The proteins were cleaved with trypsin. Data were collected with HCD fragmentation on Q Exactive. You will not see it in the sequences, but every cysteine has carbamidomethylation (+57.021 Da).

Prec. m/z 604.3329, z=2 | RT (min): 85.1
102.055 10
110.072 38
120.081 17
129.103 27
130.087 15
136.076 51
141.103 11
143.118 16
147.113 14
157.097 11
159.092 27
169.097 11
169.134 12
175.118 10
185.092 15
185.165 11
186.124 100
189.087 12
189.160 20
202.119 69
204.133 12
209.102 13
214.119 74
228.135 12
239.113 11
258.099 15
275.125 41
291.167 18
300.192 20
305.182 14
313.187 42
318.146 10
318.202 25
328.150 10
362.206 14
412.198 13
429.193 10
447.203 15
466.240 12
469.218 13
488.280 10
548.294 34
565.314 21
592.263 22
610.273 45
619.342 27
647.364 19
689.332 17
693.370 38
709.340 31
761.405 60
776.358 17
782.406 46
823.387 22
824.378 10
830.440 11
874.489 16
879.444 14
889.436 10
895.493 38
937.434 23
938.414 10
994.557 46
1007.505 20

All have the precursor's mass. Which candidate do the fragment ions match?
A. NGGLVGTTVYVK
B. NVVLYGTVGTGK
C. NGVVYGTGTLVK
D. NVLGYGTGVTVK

B
Totals of matched b and y ions: 1 for A, 10 for B, 1 for C and 3 for D.

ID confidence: highly likely, 90%
Peak labels: a2 at 186.124, b2 at 214.119, Y immonium at 136.076, y10 at 994.557, y8 at 782.406, b3 at 313.187, y9 at 895.493, y1-H2O at 129.103, y7 at 619.342, y1-NH3 at 130.087, y4 at 362.206, y1 at 147.113, y3 at 305.182, y2 at 204.133